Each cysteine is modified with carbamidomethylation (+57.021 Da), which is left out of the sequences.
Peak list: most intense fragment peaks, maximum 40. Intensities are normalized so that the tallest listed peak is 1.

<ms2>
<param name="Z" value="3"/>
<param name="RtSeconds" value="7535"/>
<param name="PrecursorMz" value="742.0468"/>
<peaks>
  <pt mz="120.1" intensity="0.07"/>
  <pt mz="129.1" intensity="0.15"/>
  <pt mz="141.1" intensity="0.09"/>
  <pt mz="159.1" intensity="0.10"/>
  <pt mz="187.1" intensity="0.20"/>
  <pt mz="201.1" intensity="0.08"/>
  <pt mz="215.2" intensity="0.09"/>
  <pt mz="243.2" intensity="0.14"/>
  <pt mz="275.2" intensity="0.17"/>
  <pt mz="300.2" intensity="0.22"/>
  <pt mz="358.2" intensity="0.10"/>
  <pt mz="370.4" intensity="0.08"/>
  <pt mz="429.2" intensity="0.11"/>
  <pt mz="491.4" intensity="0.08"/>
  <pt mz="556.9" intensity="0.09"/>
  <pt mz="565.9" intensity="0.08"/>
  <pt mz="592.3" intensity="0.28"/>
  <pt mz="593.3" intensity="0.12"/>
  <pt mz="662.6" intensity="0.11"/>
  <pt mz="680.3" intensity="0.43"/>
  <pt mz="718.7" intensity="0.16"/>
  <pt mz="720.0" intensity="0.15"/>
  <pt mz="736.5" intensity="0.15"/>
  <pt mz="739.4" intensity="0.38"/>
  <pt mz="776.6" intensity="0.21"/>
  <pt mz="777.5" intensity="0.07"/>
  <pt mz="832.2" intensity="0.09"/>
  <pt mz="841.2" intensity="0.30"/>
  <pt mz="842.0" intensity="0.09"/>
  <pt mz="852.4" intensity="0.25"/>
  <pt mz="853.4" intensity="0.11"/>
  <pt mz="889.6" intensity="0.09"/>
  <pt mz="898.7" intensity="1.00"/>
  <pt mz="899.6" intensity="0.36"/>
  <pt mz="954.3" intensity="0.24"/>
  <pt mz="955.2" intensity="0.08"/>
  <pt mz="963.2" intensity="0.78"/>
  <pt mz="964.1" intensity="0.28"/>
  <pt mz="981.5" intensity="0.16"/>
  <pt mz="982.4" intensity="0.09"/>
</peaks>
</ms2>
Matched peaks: y2 at 275.2, y5 at 592.3, y6 at 739.4, y6^2 at 370.4, y7 at 852.4, y8 at 981.5, y8^2 at 491.4, y11^2 at 662.6, y12^2 at 720.0, y13^2 at 776.6, y14^2 at 841.2, y15^2 at 898.7, y16^2 at 963.2, y17^3 at 680.3, y18^3 at 718.7, b2 at 187.1, b3 at 300.2, b4 at 429.2, b4^2 at 215.2, b10^2 at 565.9, y15-18^2 at 889.6, b10-18^2 at 556.9, a2 at 159.1, imm(F) at 120.1, y5 M+1 at 593.3, y7 M+1 at 853.4, y8 M+1 at 982.4
Call: ADIEDELDKTIELFSTEKK [0.99]
PTMs: none
Error: +1.2 ppm

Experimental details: Digestion enzyme: trypsin. Which fragmentation method? HCD. Fragments were measured at unit resolution, so match them within 0.5 m/z.